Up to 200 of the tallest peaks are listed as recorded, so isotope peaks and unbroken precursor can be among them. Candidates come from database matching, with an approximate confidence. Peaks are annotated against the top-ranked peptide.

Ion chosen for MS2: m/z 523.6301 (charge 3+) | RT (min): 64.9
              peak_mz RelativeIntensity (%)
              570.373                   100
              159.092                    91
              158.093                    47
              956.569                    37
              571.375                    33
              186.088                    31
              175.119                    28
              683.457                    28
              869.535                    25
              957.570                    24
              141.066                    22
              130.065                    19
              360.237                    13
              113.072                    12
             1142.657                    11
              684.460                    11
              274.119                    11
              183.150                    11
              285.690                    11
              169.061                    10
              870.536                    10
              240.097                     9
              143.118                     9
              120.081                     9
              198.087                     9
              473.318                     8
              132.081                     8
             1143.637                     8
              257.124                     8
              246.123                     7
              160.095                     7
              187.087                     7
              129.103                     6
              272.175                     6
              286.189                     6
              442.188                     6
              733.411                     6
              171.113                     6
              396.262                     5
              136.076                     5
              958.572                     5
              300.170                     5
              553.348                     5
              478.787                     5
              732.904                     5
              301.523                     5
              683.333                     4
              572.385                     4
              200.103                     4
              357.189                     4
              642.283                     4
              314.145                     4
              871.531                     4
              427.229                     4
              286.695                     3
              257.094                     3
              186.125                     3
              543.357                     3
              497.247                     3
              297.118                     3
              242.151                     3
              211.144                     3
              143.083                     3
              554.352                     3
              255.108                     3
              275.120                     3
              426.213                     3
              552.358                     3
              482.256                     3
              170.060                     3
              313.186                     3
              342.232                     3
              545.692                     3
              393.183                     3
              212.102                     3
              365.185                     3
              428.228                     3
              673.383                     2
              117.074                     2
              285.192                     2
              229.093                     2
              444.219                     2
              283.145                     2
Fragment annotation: 143.083: internal-AA, 143.118: internal-GI-CO, 158.093: a2, 159.092: imm. W, 160.095: imm. W isotope, 169.061: b2-NH3, 171.113: internal-GI, 175.119: y1, 183.150: internal-LP-CO, 186.088: b2, 186.125: internal-GK, 200.103: internal-AAG, 211.144: internal-LP, 240.097: b3-NH3, 242.151: internal-AGI, 246.123: internal-WS-CO, 257.124: b3, 272.175: internal-IW-CO, 274.119: internal-WS, 275.120: internal-WS isotope, 285.690: y5++, 286.189: y5++ isotope, 297.118: b4-NH3, 300.170: internal-IW, 313.186: internal-AAGI, 314.145: b4, 342.232: y6++, 360.237: y3, 396.262: internal-PLGK, 427.229: b5, 428.228: internal-AGIW, 473.318: y4, 478.787: y8++, 553.348: y5-NH3, 554.352: y5-NH3 isotope, 570.373: y5, 571.375: y5 isotope, 683.457: y6, 684.460: y6 isotope, 869.535: y7, 870.536: y7 isotope, 956.569: y8, 957.570: y8 isotope, 958.572: y8 2nd isotope, 1142.657: y9
Hits:
1. NAAGIWSWLPLGKR 0.99
Modified residues: none
Elemental formula: C74H113N21O17
Theoretical neutral mass: 1567.8623 Da
Intensity explained: 77%
Backbone bonds with an ion: 11 of 13

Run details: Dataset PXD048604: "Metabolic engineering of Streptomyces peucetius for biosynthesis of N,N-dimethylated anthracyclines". Material from Streptomyces peucetius subsp. caesius was analysed. The protease used was trypsin. MS2 spectra: HCD, acquired on Q Exactive HF.